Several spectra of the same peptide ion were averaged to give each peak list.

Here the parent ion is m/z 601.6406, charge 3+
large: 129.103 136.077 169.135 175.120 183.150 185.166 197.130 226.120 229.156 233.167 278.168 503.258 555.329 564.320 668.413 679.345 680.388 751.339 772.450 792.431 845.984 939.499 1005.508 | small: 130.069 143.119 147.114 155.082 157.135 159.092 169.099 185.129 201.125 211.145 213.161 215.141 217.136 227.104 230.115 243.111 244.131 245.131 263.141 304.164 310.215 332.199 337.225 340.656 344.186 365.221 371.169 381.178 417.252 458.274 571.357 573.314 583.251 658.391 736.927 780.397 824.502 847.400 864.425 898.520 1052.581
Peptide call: NQQPDPAIFLDFLER (99%)
Formula: C82H123N21O25
Intensity explained: 28%
Bond coverage: 11 of 14
Order not shown by the fragments: N1-Q2, P4-D5, P6-A7
Peak annotations:
679.345: y5
939.499: y7
792.431: y6
564.320: y4
175.120: y1
751.339: b7
371.169: b3
243.111: b2
332.199: AIF internal
864.425: b8
583.251: b5
1052.581: y8
417.252: y3
847.400: b8-NH3
381.178: PDPA internal
304.164: y2

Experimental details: The sample comes from Escherichia coli. Precursor fragmentation: HCD.